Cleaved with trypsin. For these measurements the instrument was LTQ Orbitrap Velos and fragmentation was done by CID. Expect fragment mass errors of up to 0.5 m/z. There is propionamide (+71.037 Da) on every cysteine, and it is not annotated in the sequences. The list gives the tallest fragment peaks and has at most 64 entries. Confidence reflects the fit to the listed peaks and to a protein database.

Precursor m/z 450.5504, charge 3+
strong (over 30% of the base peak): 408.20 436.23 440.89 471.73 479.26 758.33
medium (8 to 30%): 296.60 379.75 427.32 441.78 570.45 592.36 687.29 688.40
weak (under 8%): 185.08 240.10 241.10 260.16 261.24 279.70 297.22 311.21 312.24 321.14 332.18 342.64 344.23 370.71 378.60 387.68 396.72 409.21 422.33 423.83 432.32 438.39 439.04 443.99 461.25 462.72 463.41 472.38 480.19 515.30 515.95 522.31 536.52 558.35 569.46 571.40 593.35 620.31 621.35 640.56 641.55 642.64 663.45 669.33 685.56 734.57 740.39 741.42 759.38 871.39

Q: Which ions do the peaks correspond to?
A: y5^2+ (296.60) | y2 (321.14) | y6^2+ (332.18) | b7^2+ (344.23) | b8^2+ (379.75) | y7^2+ (396.72) | y3 (408.20) | y3 iso1 (409.21) | b9-H2O^2+ (427.32) | y8^2+ (432.32) | b9^2+ (436.23) | y4-H2O (461.25) | b10^2+ (471.73) | y4 (479.26) | y4 iso1 (480.19) | b11^2+ (515.30) | b6 (558.35) | y5 (592.36) | y6 (663.45) | b7-H2O (669.33) | b7 (687.29) | b8 (758.33) | b8 iso1 (759.38) | b9 (871.39)

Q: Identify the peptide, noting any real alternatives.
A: QGETAAEAIASCK
Match probability: 0.99

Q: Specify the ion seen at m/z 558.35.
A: m/z 558.35 = b6; the first 6 residues (QGETAA), charge 1+.

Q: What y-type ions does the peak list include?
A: y2, y3, y4, y5, y6, y7 and y8.